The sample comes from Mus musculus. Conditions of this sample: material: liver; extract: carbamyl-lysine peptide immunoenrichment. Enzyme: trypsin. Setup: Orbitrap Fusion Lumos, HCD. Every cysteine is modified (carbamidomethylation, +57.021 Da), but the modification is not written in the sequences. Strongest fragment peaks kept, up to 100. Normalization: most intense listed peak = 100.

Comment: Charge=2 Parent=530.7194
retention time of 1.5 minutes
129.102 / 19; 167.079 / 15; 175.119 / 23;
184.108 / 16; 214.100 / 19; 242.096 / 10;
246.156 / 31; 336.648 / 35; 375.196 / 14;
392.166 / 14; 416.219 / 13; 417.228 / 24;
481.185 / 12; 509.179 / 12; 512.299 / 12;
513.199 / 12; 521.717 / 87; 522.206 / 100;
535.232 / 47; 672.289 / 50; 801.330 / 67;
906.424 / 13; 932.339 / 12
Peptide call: QMEHCEAR
Reliability: 99%
Chemical formula: C40H65N15O15S2
Matched intensity: 74%
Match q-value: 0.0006
Protein's organism: Mus musculus
Measured neutral mass: 1059.424 Da
Residues the ladder does not order: Q1-M2
Peak assignments: 175.119 (y1); 246.156 (y2); 375.196 (y3); 535.232 (y4); 672.289 (y5); 336.648 (y5^2); 801.330 (y6); 392.166 (y6-H2O^2); 242.096 (b2-H2O); 509.179 (b4-NH3); 521.717 (precursor-H2O^2); 522.206 (precursor-NH3^2)